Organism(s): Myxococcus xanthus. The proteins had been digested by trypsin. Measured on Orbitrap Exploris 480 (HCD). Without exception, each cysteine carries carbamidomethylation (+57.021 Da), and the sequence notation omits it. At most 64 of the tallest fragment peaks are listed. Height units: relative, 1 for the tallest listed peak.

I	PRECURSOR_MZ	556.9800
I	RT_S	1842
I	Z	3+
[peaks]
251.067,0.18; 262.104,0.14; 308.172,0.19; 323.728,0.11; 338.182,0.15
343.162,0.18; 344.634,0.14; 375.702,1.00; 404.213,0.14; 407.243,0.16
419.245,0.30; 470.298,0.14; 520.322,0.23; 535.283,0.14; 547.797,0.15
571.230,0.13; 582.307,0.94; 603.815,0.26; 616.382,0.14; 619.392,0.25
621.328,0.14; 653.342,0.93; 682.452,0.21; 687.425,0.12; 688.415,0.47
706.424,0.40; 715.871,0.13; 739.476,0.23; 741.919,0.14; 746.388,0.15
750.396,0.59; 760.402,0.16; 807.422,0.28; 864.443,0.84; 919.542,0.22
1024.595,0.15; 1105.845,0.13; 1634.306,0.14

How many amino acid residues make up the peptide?
Length: 16 residues.

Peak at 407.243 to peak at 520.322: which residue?
The step is 113.079; leucine or isoleucine (L/I) has residue mass 113.084 and matches it.

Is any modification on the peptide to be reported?
Modifications to report: none.

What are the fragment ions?
375.702 is y_6²⁺, 582.307 is y_4, 653.342 is y_5, 864.443 is y_8, 750.396 is y_6, 688.415 is b_7-H2O, 706.424 is b_7, 419.245 is y_3, 807.422 is y_7, 619.392 is b_6, 520.322 is b_5, 919.542 is b_10, 308.172 is internal-LGH, 407.243 is b_4, 404.213 is y_7²⁺

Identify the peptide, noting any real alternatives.
1. VLGHLVSVGGPAYLMR | firm, 99%

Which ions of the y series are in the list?
y3, y4, y5, y6, y7 and y8.